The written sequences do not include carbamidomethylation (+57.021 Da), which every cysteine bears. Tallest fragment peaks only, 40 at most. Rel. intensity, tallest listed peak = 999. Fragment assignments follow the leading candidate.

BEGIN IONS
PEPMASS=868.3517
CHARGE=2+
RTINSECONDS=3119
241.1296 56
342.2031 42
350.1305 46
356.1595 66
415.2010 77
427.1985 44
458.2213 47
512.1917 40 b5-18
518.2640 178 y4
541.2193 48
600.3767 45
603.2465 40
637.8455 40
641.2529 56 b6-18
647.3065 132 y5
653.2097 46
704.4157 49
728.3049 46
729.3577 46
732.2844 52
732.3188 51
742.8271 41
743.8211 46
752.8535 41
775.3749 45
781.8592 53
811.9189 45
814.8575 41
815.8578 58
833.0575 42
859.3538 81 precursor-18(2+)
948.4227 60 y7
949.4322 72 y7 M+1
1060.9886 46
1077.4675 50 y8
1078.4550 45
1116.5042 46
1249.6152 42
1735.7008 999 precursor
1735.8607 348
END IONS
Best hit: EDGLDEEDWEGWQK (confidence 90%)
Molecular formula: C75H102N18O30 | Calculated monoisotopic mass: 1734.7009 Da | Precursor error: -7.0 ppm | Precursor neutral mass: 1734.689 Da | Termini: one end was not made by the enzyme | Order not shown by the fragments: E1-E6, D8-W9, G11-K14

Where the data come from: The sample was digested using trypsin.